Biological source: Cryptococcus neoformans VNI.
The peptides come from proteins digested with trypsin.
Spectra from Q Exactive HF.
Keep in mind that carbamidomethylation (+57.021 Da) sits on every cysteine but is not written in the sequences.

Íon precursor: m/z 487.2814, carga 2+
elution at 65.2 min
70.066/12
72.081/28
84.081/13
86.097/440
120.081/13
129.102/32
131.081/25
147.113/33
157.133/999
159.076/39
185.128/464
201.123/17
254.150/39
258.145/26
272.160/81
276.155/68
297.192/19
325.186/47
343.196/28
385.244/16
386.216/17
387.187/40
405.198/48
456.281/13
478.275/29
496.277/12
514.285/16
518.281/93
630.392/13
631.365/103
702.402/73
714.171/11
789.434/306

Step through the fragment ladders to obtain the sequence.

Precursor m/z 487.2814 at 2+ works out to 972.548 Da neutral mass.

The y ladder begins at 19.018 (water plus a proton) and is read from the C-terminus:
y1 147.113: +128.095 = K
y2 276.155: +129.042 = E
y3 405.198: +129.043 = E
y4 518.281: +113.083 = L/I
y5 631.365: +113.084 = L/I
y6 702.402: +71.037 = A
y7 789.434: +87.032 = S
MH+ minus the last y ion: 184.12 = perhaps A + L/I (order unknown)

b series, N-terminal residue first, counted from a proton (1.007):
b2 185.128: +184.121 = perhaps A + L/I (order unknown)
b3 272.160: +87.032 = S
b4 343.196: +71.036 = A
b5 456.281: +113.085 = L/I

The steps fix {184.121}SALLEEK, where a mass stands for residues that they leave open. L is written for L/I.

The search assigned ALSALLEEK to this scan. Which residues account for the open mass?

184.121: AL, 184.121 by calculation
Total: 972.549 Da calculated, 972.548 Da from the precursor.

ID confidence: secure, 99%
Peak annotations: 84.081 = imm(K-NH3) | 86.097 = imm(L/I) | 129.102 = y1-H2O | 131.081 = internal SA-CO | 147.113 = y1 | 157.133 = a2 | 159.076 = internal SA | 185.128 = b2 | 201.123 = internal LS | 254.150 = b3-H2O | 258.145 = y2-H2O | 272.160 = b3 | 276.155 = y2 | 325.186 = b4-H2O | 343.196 = b4 | 385.244 = internal LSAL | 386.216 = y7-H2O++ | 387.187 = y3-H2O | 405.198 = y3 | 456.281 = b5 | 478.275 = prec-H2O++ | 518.281 = y4 | 631.365 = y5 | 702.402 = y6 | 789.434 = y7